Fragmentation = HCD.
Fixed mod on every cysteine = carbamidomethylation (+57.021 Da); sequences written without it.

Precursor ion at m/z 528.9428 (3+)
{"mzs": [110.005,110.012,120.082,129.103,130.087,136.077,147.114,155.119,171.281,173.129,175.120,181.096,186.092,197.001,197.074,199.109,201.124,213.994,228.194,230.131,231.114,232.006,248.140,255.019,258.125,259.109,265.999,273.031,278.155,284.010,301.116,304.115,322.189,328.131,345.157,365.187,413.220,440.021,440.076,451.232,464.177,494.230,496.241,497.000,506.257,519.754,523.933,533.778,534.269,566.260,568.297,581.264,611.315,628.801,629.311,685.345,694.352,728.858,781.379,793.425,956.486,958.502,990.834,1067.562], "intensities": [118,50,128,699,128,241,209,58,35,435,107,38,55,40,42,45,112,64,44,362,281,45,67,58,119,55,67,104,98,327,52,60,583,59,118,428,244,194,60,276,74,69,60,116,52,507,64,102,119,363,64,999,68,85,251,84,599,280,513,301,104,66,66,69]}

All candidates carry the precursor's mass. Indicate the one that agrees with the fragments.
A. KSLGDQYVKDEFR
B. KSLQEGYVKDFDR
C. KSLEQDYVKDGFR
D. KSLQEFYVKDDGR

Result: A, KSLGDQYVKDEFR.

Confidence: very strong, 99%
Peak identities:
mz,ion
175.120,y1
322.189,y2
451.232,y3
566.260,y4
694.352,y5
793.425,y6
956.486,y7
628.801,y10^2
685.345,y11^2
728.858,y12^2
533.778,y8-H2O^2
534.269,y8-NH3^2
199.109,b2-NH3
611.315,b6-H2O
301.116,internal-GDQ
464.177,internal-GDQY
120.082,imm F
136.077,imm Y